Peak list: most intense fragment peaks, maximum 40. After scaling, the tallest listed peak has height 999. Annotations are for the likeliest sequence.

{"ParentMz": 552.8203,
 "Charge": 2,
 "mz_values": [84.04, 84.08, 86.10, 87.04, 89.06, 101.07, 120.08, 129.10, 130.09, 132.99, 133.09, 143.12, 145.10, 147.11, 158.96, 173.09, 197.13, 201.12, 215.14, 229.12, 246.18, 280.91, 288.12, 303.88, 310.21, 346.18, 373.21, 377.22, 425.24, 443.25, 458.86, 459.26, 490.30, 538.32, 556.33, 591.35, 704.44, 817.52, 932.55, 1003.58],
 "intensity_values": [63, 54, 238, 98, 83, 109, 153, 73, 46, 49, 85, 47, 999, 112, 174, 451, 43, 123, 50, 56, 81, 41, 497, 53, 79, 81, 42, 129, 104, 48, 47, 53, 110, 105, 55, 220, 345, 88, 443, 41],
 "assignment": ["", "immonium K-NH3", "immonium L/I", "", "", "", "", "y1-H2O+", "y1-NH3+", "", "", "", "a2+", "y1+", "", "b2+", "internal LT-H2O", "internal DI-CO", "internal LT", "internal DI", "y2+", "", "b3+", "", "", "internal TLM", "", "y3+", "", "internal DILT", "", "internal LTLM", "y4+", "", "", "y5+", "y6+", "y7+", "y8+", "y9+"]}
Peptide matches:
  TADILTLMVK (prob. 99%)
PTMs: none; Molecular formula: C49H89N11O15S; Bonds covered: 9 of 9; Protein match: ABC uptake transporter, substrate-binding protein (NVIE_028050, A0A060HUG7); Residues: 184-193; Observed mass: 1103.626 Da; Order not fixed by the main ion series: none

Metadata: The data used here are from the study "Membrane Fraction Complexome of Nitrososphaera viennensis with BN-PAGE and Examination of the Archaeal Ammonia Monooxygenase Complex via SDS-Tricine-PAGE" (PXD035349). Material from Nitrososphaera viennensis EN76 was analysed. The sample: strain: EN76; material: membrane fraction; medium: freshwater medium with ammonium chloride and pyruvate; setting: continuous bioreactor culture; extract: n-dodecyl-beta-D-maltoside solubilised membrane proteins, gel bands. The protease here was trypsin. Measured on Q Exactive HF. Where isotope peaks gave a fragment's charge, it was converted to its singly charged m/z.